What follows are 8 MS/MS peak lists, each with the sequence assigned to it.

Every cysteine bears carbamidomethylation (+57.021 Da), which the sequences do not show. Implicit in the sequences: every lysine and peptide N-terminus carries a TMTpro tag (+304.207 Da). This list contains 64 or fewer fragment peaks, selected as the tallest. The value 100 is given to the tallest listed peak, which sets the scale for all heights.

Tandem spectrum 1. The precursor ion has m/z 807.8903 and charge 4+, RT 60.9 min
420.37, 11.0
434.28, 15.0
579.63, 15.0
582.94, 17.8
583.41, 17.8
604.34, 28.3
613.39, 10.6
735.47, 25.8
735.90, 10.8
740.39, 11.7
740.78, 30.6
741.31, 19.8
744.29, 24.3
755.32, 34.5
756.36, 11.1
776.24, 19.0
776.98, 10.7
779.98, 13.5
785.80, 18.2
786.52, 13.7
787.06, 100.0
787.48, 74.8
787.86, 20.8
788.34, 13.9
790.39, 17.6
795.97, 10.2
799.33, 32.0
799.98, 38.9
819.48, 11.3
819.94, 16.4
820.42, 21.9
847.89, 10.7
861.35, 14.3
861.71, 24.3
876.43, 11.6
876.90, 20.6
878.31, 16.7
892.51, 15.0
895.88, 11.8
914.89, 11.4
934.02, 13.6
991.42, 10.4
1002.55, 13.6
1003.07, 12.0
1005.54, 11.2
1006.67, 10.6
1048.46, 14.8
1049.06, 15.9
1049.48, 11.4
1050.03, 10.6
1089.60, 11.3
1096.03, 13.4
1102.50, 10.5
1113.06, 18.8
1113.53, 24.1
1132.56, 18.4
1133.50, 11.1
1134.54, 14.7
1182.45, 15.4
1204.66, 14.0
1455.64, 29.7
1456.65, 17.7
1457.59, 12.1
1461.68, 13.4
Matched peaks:
787.48	b5-H2O
740.78	y13++
604.34	b3
776.24	y14++
892.51	b6
1048.46	y19++
1134.54	b8
779.98	y21+++
1461.68	b11-NH3 or y13-H2O
819.48	y15++
1005.54	b7
991.42	y18++
Peptide call: ALDSNSLENDDLSAPGREPGHFNPESR
Assignment confidence: good
Formula: C129[13C]7H211N39[15N]2O50 | Order not shown by the fragments: A1-D3, S4-S6, D10-L12, P15-R27

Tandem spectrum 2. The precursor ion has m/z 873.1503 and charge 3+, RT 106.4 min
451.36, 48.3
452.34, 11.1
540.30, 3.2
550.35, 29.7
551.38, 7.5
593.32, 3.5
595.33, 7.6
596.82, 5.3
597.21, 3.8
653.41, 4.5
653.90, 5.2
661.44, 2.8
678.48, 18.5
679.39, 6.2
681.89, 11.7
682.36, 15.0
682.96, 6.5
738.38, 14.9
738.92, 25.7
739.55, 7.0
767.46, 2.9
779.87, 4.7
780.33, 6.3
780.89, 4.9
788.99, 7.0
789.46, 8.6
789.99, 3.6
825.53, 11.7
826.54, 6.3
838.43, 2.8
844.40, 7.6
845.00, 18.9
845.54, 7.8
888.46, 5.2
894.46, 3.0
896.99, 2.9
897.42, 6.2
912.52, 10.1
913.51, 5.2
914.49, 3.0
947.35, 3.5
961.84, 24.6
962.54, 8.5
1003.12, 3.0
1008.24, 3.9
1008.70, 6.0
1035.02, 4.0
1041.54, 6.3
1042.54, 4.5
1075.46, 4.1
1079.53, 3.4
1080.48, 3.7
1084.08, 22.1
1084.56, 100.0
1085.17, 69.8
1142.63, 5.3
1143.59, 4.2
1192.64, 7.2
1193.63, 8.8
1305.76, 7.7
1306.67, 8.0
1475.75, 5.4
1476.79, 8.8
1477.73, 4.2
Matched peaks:
1084.56	b18++
451.36	y1
550.35	y2
678.48	y3
682.36	b11++
738.38	b12++
825.53	y4
452.34	y1 isotope
912.52	y5
1305.76	b10
551.38	y2 isotope
1192.64	b9
788.99	b13++
1041.54	y6
826.54	y4 isotope
679.39	y3 isotope
1475.75	b12
596.82	b9++
1142.63	y7
913.51	y5 isotope
1042.54	y6 isotope
653.41	b10++
1143.59	y7 isotope
1079.53	b8
896.99	b15++
661.44	y3-NH3
Peptide call: EGTIGDMAILGITESFQVK
Assignment confidence: firm
Formula: C104[13C]14H195N23[15N]4O36S | Order not shown by the fragments: E1-A8

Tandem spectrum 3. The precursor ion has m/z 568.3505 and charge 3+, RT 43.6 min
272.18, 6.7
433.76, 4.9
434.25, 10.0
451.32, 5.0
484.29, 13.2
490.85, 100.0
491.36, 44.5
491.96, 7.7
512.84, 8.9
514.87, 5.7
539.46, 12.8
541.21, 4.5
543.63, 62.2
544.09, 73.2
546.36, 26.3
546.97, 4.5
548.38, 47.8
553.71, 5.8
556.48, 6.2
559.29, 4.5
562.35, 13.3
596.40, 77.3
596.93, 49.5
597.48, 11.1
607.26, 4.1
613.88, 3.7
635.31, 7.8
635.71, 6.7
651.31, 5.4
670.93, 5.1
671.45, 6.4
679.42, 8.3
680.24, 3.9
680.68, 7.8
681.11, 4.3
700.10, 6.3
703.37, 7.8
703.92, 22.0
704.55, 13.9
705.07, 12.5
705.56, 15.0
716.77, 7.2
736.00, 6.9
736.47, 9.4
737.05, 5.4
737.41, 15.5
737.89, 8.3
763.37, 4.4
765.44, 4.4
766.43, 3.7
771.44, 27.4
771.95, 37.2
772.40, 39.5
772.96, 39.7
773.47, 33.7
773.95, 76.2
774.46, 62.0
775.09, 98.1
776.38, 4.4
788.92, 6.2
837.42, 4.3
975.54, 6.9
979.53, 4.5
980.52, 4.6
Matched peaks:
562.35	precursor-H2O+++
484.29	b3++
736.47	y4
512.84	b4++
679.42	y3
635.31	y6++
451.32	y1
837.42	y5
680.24	y3 isotope
Peptide call: EKTGPMK
Assignment confidence: good
Formula: C57[13C]21H134N12[15N]6O20S | Order not shown by the fragments: P5-M6

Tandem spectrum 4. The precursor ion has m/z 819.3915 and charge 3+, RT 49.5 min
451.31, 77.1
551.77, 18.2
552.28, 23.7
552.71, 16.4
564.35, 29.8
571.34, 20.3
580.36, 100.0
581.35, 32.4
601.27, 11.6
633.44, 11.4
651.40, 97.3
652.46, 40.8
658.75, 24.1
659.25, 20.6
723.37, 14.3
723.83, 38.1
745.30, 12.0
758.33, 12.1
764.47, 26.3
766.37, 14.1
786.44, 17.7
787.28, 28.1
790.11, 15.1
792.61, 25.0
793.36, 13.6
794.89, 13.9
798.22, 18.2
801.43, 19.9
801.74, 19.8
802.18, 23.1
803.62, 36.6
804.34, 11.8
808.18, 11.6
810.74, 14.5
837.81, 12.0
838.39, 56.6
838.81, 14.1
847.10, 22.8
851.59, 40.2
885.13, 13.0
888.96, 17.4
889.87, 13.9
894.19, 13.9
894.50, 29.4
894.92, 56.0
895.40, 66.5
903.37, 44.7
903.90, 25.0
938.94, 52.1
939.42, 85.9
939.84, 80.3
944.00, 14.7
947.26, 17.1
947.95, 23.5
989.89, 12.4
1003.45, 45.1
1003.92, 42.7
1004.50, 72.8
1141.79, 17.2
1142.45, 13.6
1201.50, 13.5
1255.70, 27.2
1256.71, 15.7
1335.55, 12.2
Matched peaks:
580.36	y2
651.40	y3
451.31	y1
938.94	b14++
1003.45	b15++
903.37	b13++
652.46	y3 isotope
851.59	y5
803.62	b11++
581.35	y2 isotope
894.50	b13-H2O++
1255.70	y8
764.47	y4
658.75	b9++
847.10	b12++
571.34	b2
551.77	b7++
1256.71	y8 isotope
723.37	b10++
1201.50	b8
837.81	b12-H2O++
601.27	b8++
Peptide call: EHGQCADVDECSLAEK
Assignment confidence: firm
Formula: C88[13C]14H164N24[15N]4O37S2 | Order not shown by the fragments: E1-H2, G3-D7

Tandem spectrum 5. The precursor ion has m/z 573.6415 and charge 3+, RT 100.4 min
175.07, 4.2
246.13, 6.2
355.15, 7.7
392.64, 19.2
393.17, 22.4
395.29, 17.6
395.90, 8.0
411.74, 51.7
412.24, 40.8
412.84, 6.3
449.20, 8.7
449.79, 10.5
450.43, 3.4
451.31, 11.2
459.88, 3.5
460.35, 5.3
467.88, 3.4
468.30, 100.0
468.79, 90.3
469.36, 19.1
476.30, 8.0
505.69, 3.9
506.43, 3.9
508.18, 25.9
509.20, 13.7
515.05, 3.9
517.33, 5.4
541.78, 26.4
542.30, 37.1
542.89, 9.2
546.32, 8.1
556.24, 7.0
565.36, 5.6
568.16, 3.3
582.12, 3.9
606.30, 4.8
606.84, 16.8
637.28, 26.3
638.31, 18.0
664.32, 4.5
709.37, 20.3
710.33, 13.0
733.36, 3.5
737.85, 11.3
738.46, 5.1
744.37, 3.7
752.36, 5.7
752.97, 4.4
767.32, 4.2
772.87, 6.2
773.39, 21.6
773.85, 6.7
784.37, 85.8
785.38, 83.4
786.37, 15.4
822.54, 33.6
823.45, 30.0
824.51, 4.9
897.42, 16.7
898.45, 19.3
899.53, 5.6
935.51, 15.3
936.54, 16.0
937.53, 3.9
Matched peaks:
468.30	b5++
784.37	y6
411.74	b4++
542.30	b6++
822.54	b4
637.28	y5
508.18	y4
393.17	y3
773.39	b10++
709.37	b3
392.64	y6++
897.42	y7
935.51	b5
737.85	b9++
449.20	y7++
246.13	y2
606.30	b7++
175.07	y1
767.32	y6-NH3
505.69	y8++
Peptide call: FQELIFEDFAR
Assignment confidence: firm
Formula: C75[13C]7H120N16[15N]2O22 | Order not shown by the fragments: F1-E3

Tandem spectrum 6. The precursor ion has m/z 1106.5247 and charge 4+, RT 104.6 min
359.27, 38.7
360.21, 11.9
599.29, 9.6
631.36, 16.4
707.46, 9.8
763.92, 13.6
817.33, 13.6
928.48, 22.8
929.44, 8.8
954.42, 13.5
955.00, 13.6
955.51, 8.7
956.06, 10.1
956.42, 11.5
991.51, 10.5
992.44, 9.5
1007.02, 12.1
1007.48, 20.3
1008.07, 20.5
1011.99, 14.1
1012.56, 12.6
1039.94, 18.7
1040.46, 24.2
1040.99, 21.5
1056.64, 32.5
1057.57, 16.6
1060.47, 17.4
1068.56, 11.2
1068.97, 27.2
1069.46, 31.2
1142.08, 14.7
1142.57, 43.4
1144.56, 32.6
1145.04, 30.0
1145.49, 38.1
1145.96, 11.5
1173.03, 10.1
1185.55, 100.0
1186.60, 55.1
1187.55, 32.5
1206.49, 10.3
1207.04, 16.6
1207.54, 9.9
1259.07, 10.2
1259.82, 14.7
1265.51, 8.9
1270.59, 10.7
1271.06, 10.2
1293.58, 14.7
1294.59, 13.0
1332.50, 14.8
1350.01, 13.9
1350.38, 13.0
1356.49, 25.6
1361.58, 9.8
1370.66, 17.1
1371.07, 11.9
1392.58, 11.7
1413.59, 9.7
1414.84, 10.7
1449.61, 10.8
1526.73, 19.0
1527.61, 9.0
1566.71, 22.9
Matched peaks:
1185.55	b7
1186.60	b7 isotope
359.27	y3
1144.56	b17++
1056.64	b6
1040.46	y21++
928.48	b5
1526.73	b10
1057.57	b6 isotope
631.36	y6
1142.08	y23++
1293.58	y13
817.33	y8
954.42	y19++
1294.59	y13 isotope
360.21	y3 isotope
1392.58	y14
1068.56	y22++
1270.59	y25++
991.51	y10
1206.49	y12
1259.07	b20++
1413.59	b9
599.29	b2
1527.61	b10 isotope
929.44	b5 isotope
Peptide call: MYTDIQEPMLSAAQEQFGGNPFASLVSNTSSGEGSQPSR
Assignment confidence: good
Formula: C182[13C]7H293N49[15N]2O67S2 | Order not shown by the fragments: M1-Y2, T3-I5, P8-M9, S11-Q14, E15-Q16, G19-N20, P21-L25, N28-T29, G32-E33, G34-Q36, P37-R39

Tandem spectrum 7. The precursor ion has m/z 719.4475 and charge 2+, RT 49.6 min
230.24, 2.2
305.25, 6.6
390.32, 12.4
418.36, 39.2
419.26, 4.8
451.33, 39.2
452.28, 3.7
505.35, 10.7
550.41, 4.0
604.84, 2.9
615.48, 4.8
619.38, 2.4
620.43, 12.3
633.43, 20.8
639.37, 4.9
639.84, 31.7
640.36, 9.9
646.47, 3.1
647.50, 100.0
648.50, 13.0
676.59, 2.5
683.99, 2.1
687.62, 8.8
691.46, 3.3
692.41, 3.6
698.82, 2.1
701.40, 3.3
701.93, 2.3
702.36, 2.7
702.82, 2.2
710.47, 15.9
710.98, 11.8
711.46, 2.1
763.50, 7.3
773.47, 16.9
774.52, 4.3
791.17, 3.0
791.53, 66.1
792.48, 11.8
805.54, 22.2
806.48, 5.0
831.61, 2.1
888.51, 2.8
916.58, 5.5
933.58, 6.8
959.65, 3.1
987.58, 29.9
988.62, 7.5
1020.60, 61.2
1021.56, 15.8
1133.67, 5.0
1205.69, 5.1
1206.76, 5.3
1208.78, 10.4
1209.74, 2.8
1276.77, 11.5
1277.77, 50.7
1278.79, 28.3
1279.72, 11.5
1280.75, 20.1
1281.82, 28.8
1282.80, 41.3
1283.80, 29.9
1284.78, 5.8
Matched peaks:
647.50	y3
791.53	b5
1020.60	y7
451.33	y1
418.36	b1
987.58	b7
805.54	y5
633.43	b3
773.47	b5-H2O
710.47	precursor-H2O++
1021.56	y7 isotope
648.50	y3 isotope
390.32	a1
792.48	b5 isotope
505.35	b2
988.62	b7 isotope
763.50	a5
933.58	y6
916.58	y6-NH3
806.48	y5 isotope
419.26	b1 isotope
615.48	b3-H2O
550.41	y2
452.28	y1 isotope
692.41	a4
701.40	y4-NH3
959.65	a7
888.51	b6
Peptide call: ISQSAPVK
Assignment confidence: firm
Formula: C52[13C]14H114N12[15N]4O18 | Order not shown by the fragments: S4-A5

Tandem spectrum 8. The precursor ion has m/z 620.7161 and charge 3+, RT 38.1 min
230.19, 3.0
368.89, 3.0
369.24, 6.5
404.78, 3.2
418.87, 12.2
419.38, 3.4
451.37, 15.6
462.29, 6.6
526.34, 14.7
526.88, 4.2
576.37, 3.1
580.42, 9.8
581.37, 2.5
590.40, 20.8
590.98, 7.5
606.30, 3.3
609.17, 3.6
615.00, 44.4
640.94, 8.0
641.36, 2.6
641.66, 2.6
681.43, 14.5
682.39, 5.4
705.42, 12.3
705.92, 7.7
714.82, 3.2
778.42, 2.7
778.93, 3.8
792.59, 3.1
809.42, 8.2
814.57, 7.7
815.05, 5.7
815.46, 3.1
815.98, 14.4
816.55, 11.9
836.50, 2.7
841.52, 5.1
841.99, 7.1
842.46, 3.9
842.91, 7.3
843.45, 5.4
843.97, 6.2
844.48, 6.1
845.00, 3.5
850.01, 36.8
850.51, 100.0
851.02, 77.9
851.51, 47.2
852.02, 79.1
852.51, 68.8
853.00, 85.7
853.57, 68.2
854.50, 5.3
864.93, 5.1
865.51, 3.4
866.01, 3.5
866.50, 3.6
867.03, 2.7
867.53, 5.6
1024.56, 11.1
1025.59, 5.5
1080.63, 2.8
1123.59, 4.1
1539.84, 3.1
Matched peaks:
615.00	precursor-H2O+++
590.40	b5++
451.37	y1
526.34	b4++
681.43	y3
705.42	b7++
418.87	b2++
1024.56	y6
580.42	y2
809.42	y4
640.94	b6++
462.29	b3++
369.24	b1++
1025.59	y6 isotope
682.39	y3 isotope
1123.59	y7
836.50	b2
Peptide call: KVSQQTEK
Assignment confidence: firm
Formula: C63[13C]21H145N15[15N]6O24 | Order not shown by the fragments: none

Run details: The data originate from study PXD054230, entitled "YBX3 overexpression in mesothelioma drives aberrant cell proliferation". Organism of origin: Homo sapiens. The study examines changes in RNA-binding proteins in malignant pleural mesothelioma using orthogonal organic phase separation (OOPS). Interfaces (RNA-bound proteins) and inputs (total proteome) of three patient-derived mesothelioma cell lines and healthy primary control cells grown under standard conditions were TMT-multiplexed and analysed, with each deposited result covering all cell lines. OOPS (AGPC phase partition) interfaces and inputs solubilised in RapiGest, reduced, alkylated, trypsin digested, TMTpro labelled, high-pH reverse-phase fractionated; nano-LC C18 on Orbitrap Eclipse, DDA with TMT MS2/MS3. Recorded for this sample: material: cultured cells; mixed conditions: mesothelioma patient-derived cell lines 7T, 8T, 13T and healthy primary control cells. Enzyme: trypsin. Note that fragmentation was by CID. Fragment tolerance: 0.5 m/z.